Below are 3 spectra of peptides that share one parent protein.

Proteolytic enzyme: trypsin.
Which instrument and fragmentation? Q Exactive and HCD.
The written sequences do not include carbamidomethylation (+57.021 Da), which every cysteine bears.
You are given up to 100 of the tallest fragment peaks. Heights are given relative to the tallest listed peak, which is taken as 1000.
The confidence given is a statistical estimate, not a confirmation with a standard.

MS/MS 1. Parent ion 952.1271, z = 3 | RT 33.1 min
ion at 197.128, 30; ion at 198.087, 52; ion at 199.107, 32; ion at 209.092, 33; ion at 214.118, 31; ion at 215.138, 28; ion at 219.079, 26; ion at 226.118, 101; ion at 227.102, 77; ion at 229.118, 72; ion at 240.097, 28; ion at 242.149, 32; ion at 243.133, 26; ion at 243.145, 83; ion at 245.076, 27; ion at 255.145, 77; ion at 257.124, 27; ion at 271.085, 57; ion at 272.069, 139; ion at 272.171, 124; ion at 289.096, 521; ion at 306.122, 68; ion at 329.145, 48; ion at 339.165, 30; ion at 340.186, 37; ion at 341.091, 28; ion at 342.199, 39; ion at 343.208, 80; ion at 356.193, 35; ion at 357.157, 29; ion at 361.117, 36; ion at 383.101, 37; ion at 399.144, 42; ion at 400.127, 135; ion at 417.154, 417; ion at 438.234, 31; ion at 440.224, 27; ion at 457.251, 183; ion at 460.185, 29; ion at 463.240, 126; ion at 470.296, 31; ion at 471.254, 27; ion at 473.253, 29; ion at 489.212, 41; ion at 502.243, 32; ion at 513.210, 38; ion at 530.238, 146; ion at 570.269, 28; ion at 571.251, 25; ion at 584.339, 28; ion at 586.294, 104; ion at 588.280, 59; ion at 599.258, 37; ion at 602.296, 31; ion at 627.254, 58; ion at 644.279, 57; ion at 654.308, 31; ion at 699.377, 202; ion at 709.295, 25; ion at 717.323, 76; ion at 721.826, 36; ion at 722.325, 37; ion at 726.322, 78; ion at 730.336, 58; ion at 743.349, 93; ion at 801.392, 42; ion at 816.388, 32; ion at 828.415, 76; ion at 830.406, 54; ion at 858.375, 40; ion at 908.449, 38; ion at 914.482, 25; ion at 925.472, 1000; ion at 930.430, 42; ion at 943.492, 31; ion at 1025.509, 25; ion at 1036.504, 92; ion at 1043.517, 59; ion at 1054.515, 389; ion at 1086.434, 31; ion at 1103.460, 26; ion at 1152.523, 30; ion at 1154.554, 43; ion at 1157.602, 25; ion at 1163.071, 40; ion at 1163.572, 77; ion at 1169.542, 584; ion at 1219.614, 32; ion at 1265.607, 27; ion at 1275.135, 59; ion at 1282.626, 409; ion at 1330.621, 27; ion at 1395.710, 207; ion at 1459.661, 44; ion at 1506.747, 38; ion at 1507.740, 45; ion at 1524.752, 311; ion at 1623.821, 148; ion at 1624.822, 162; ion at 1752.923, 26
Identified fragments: y8 at 925.472, y10 at 1169.542, b2 at 289.096, b3 at 417.154, y11 at 1282.626, y9 at 1054.515, y13 at 1524.752, y12 at 1395.710, y6 at 699.377, y4 at 457.251, y14+i at 1624.822, y14 at 1623.821, b4 at 530.238, b2-17 at 272.069, b3-17 at 400.127, y8^2 at 463.240, y2 at 272.171, y5 at 586.294, b6 at 743.349, y9-18 at 1036.504, internal NK at 243.145, y3 at 343.208, b6-17 at 726.322, internal EP at 227.102, y20^2+i at 1163.572, y2-17 at 255.145, y7 at 828.415, internal VE at 229.118, y22-17^2 at 1275.135, b5-17 at 627.254, b12^2 at 730.336, b5 at 644.279, b2-18 at 271.085, internal NVD at 329.145, y13-18+i at 1507.740, b12 at 1459.661, y20-17^2 at 1154.554, b3-18 at 399.144, internal DMNK at 489.212, b7 at 858.375, y20^2 at 1163.071, internal VEI at 342.199, b4-17 at 513.210, y8-17 at 908.449, y13-18 at 1506.747, internal PEL at 340.186, b12-17^2+i at 722.325, b12-17^2 at 721.826, internal DMN at 361.117, internal QLN at 356.193, internal EP-18 at 209.092, internal EP-28 at 199.107, y21^2 at 1219.614, internal QL at 242.149, a4 at 502.243, internal NV at 214.118, b9-17 at 1086.434, internal KVEI at 470.296, internal PELENA at 654.308, y10-17 at 1152.523, internal NVDM at 460.185, internal MNKV at 473.253, internal EI-28 at 215.138, y11-17 at 1265.607, y4-17 at 440.224, b11 at 1330.621, internal DE at 245.076, internal QQ at 257.124, internal NKVE at 471.254, b9 at 1103.460, internal EI at 243.133
Call: CQQLNVDMNKVEIIDEPELENAPR (prob. 99%)

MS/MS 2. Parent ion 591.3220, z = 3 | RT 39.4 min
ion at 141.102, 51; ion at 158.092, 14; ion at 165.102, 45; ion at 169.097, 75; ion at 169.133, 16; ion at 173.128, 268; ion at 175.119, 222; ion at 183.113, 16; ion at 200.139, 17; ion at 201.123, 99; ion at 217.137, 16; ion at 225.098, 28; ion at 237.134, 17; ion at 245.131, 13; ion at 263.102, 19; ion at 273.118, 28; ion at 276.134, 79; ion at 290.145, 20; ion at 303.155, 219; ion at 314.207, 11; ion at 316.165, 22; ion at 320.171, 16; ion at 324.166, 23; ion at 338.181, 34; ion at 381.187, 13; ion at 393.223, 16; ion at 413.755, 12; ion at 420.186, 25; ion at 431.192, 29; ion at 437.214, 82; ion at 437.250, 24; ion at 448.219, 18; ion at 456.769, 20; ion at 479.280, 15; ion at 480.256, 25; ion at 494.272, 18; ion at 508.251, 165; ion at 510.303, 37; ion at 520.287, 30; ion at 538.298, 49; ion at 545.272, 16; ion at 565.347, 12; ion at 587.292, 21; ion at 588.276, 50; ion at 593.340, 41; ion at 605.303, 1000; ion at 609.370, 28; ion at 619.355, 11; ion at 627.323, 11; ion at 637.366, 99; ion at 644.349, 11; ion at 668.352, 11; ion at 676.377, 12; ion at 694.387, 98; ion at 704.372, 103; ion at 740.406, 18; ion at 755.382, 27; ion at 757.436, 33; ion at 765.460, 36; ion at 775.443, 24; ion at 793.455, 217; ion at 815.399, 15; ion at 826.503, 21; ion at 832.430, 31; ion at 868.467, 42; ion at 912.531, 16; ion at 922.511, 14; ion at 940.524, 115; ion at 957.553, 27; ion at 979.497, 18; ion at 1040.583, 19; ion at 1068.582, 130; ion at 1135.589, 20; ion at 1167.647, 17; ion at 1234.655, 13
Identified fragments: y5 at 605.303, a2 at 173.128, y1 at 175.119, y5^2 at 303.155, b8 at 793.455, y4 at 508.251, b10 at 1068.582, b9 at 940.524, y6 at 704.372, b2 at 201.123, b6 at 637.366, b7 at 694.387, y3 at 437.214, internal FQ at 276.134, internal PA at 169.097, internal PA-28 at 141.102, y5-17 at 588.276, b5 at 538.298, a5 at 510.303, a8 at 765.460, internal LSH at 338.181, y7 at 832.430, b5-18 at 520.287, internal PAFD at 431.192, y2-17 at 273.118, a6 at 609.370, internal SH at 225.098, y3-17 at 420.186, b8-18 at 775.443, internal LSHV at 437.250, internal SHV at 324.166, internal PAF at 316.165, y5-18 at 587.292, y10 at 1135.589, y2 at 290.145, a10 at 1040.583, internal FD at 263.102, y8 at 979.497, internal HV at 237.134, b11 at 1167.647, internal LSH-18 at 320.171, a9 at 912.531, b2-18 at 183.113, internal HVGV at 393.223, y7-17 at 815.399, b9-18 at 922.511, y1-17 at 158.092, internal SHVG at 381.187, y11 at 1234.655, b7-18 at 676.377, b6-18 at 619.355, b3 at 314.207
Call: SLLSHVGVFQVPAFDR (prob. 99%)

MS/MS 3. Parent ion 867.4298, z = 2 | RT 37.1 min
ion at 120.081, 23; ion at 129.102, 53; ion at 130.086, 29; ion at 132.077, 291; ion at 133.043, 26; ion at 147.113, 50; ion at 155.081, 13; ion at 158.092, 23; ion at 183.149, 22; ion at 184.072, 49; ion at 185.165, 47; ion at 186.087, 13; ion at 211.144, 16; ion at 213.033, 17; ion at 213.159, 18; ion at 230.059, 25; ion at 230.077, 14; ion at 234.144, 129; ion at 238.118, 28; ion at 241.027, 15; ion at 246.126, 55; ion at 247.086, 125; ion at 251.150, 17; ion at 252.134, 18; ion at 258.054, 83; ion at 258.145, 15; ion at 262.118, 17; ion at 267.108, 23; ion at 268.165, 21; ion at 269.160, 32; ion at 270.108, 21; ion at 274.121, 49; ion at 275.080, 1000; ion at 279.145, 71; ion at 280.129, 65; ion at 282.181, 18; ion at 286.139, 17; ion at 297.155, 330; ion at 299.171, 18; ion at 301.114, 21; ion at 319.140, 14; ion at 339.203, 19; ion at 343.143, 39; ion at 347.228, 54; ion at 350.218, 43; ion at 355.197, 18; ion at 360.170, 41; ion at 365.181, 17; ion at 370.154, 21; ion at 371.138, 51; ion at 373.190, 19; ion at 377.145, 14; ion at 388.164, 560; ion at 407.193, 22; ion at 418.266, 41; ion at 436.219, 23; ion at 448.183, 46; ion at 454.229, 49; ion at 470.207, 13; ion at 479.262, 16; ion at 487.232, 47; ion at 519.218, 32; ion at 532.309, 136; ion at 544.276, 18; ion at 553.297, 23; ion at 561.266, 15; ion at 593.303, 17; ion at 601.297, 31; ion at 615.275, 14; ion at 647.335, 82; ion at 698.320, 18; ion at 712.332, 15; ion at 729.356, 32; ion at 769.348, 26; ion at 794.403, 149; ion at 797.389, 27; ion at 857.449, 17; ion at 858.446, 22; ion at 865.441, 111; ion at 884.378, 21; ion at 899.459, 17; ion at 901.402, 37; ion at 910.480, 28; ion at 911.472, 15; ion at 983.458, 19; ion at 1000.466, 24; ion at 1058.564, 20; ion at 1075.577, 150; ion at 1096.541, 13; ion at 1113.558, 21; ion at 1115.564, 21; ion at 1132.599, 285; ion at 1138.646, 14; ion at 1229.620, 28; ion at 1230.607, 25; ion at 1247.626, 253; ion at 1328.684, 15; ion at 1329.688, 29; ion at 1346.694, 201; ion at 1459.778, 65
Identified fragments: b2 at 275.080, b3 at 388.164, y11 at 1132.599, y12 at 1247.626, y13 at 1346.694, y10 at 1075.577, y7 at 794.403, y5 at 532.309, y2 at 234.144, a2 at 247.086, y8 at 865.441, b2-17 at 258.054, y6 at 647.335, y14 at 1459.778, internal CI-28 at 246.126, y3 at 347.228, y1-18 at 129.102, b3-17 at 371.138, y1 at 147.113, internal CI at 274.121, b4 at 487.232, internal AFDN at 448.183, a3 at 360.170, y4 at 418.266, y1-17 at 130.086, y12-18 at 1229.620, immonium C(cam) at 133.043, y12-17 at 1230.607, internal NA-28 at 158.092, immonium F at 120.081, internal PL-28 at 183.149, b3-18 at 370.154, internal DNA at 301.114, internal DGP at 270.108, y11-17 at 1115.564, internal GPL at 268.165, internal GPLA at 339.203, internal CIV at 373.190, internal PLAFD at 544.276, internal NAI at 299.171, internal PLA at 282.181, internal PL at 211.144, y13-18 at 1328.684, internal DN at 230.077, internal FDN at 377.145, internal GP at 155.081, b4-17 at 470.207, internal NA at 186.087
Call: NCIVDGPLAFDNAISK (prob. 99%)
Probably mixed in: VIHENFGIVEGLMTTVHATTATQK (3+, m/z 866.45): b2 at 213.159, b3 at 350.218, b4 at 479.262, b5 at 593.303, b7 at 797.389, y8 at 857.449, b8 at 910.480

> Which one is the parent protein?
Phosphate butyryltransferase (ptb2, B5YA15, Coprothermobacter proteolyticus).

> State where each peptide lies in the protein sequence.
CQQLNVDMNKVEIIDEPELENAPR (57-80), SLLSHVGVFQVPAFDR (120-135), NCIVDGPLAFDNAISK (207-222).

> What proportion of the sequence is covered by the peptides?
56 of 303 residues; coverage 18%.